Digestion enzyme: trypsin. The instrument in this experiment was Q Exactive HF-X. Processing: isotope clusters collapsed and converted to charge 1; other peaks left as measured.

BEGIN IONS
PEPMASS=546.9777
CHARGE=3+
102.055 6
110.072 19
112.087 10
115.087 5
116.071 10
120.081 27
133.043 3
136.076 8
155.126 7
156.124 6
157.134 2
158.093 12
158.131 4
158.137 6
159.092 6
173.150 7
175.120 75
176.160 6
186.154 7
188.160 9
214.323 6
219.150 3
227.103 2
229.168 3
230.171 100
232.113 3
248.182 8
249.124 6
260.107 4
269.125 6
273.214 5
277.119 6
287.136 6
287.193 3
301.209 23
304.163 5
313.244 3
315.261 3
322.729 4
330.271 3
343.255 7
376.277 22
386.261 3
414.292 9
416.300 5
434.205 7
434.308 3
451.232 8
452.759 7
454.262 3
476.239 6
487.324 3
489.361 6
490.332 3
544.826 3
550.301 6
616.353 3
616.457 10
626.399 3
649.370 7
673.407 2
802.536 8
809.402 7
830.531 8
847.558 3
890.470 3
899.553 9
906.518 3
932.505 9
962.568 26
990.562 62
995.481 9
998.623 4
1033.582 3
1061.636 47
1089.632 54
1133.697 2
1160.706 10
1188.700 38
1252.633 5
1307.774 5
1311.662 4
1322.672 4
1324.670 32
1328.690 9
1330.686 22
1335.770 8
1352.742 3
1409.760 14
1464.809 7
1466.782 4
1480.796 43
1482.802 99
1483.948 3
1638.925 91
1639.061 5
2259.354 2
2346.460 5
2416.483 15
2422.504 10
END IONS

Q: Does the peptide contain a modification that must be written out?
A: Affirmative: a TMT 6/10/11-plex tag on the N-terminus, a TMT 6/10/11-plex tag on K2 and carbamidomethylation on C4.

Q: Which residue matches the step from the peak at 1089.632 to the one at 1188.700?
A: The two peaks differ by 99.068; this matches valine (V), residue mass 99.068.

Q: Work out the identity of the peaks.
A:
175.120,y1
304.163,y2
451.232,y3
550.301,y4
649.370,y5
809.402,y6
995.481,y7
1352.742,y8
287.193,b1
322.729,b2^2
830.531,b3
990.562,b4
1089.632,b5
1188.700,b6
1335.770,b7
1464.809,b8
158.093,y1-NH3
287.136,y2-NH3
434.205,y3-NH3
616.457,a2
802.536,a3
962.568,a4
1061.636,a5
1160.706,a6
1307.774,a7
1638.925,precursor
102.055,E immonium
112.087,R-NH3 immonium
120.081,F immonium
133.043,C(cam) immonium
159.092,W immonium
230.171,cleaved tag

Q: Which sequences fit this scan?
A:
  [TMT6plex]-GK[TMT6plex]WC[Carbamidomethyl]VVFER: near certain